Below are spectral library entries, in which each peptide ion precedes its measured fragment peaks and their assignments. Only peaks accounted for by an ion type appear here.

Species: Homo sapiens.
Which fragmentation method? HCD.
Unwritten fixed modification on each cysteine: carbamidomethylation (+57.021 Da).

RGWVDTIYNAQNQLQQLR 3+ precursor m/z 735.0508
828.436 / 1.000 b7
899.505 / 0.688 y7
136.076 / 0.566 imm. Y
544.320 / 0.551 y4
657.404 / 0.489 y5
715.352 / 0.442 b6
991.500 / 0.404 b8
416.261 / 0.321 y3
1027.562 / 0.303 y8
614.303 / 0.283 b5
175.119 / 0.280 y1
785.464 / 0.263 y6
278.113 / 0.242 internal YN
1105.542 / 0.234 b9
588.792 / 0.227 b10^2
800.440 / 0.219 a7
288.203 / 0.198 y2
1176.577 / 0.176 b10
1098.599 / 0.159 y9
697.341 / 0.145 b6-H2O
882.481 / 0.135 y7-NH3
1010.535 / 0.131 y8-NH3
1212.648 / 0.125 y10
774.373 / 0.109 b13^2 M+1
243.108 / 0.107 internal QN
1305.640 / 0.097 b11 M+1
1304.635 / 0.096 b11
499.276 / 0.092 b4
963.506 / 0.090 a8
773.874 / 0.084 b13^2
527.295 / 0.084 y4-NH3
768.438 / 0.073 y6-NH3
1375.706 / 0.063 y11
405.715 / 0.061 b7-H2O^2
1148.586 / 0.059 a10
200.103 / 0.058 internal AQ
765.857 / 0.053 b13-NH3^2 M+1
701.331 / 0.053 b12-NH3^2
1081.569 / 0.052 y9-NH3
765.359 / 0.051 b13-NH3^2
186.087 / 0.050 internal NA
810.421 / 0.049 b7-H2O
158.092 / 0.046 y1-NH3
496.254 / 0.046 b8^2
553.276 / 0.046 b9^2
314.146 / 0.045 internal NAQ
709.841 / 0.045 b12^2
644.305 / 0.044 b11-NH3^2
Posterior probability: 99%